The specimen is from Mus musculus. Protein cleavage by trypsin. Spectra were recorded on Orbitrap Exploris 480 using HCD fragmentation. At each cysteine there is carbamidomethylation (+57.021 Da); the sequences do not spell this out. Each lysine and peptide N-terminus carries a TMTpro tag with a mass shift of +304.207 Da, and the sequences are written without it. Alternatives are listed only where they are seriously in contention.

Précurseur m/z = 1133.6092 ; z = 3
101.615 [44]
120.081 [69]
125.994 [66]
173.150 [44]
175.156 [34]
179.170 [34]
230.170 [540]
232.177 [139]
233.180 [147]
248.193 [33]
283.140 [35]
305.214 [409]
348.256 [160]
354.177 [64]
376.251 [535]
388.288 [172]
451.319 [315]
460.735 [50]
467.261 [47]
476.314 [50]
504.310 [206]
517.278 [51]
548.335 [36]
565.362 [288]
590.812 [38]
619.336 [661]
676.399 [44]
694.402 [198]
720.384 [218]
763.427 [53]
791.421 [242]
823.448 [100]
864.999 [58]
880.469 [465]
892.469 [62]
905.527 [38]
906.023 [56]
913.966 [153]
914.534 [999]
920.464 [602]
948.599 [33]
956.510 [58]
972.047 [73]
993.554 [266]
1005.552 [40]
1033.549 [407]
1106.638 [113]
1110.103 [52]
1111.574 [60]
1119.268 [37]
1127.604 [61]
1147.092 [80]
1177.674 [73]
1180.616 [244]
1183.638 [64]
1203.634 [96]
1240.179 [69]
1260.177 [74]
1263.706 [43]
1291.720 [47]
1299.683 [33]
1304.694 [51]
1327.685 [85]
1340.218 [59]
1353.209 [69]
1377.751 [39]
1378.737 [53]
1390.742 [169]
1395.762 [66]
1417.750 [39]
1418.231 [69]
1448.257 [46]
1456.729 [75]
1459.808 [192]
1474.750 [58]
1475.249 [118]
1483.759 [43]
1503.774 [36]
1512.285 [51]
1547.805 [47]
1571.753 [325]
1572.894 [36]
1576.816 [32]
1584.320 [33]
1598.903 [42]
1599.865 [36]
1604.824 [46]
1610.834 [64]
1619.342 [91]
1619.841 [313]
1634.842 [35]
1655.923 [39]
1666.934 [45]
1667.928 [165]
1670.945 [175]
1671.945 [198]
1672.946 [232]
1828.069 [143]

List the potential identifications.
AQDTAELFFEDVRLPANALLGEENK [99%]

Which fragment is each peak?
immonium F: 120.081
internal-PAN: 283.140
tag ion: 305.214
a1: 348.256
internal-PANA: 354.177
b1: 376.251
y1: 451.319
internal-PANAL: 467.261
a2: 476.314
b2: 504.310
y2-17: 548.335
y2: 565.362
b3: 619.336
y3-18: 676.399
y3: 694.402
b4: 720.384
a5: 763.427
b5: 791.421
y4: 823.448
y13^2: 864.999
y5: 880.469
a6: 892.469
y14-18^2: 905.527
y14-17^2: 906.023
b13^2: 913.966
y14^2: 914.534
b6: 920.464
y15^2: 972.047
y6: 993.554
a7: 1005.552
b7: 1033.549
y7: 1106.638
y17^2: 1110.103
b17^2: 1111.574
p-18^3: 1127.604
b18^2: 1147.092
y8: 1177.674
b8: 1180.616
y18^2: 1183.638
b19^2: 1203.634
y19^2: 1240.179
b20^2: 1260.177
y9: 1291.720
a9: 1299.683
y20^2: 1304.694
b9: 1327.685
y21^2: 1340.218
b22^2: 1353.209
y22^2: 1390.742
y23^2: 1448.257
b10: 1456.729
y11: 1459.808
b24^2: 1474.750
b24^2 iso1: 1475.249
y24-17^2: 1503.774
y24^2: 1512.285
b11: 1571.753
y12: 1572.894
y14: 1828.069

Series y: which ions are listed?
y1, y2, y3, y4, y5, y6, y7, y8, y9, y11, y12, y13, y14, y15, y17, y18, y19, y20, y21, y22, y23 and y24.

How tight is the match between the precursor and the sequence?
The m/z should be 1133.6078 in theory, so the error is +1.3 ppm.

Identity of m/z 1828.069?
At m/z 1828.069: y14, corresponding to the last 14 residues (VRLPANALLGEENK), charge 1+.

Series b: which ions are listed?
b1, b2, b3, b4, b5, b6, b7, b8, b9, b10, b11, b13, b17, b18, b19, b20, b22 and b24.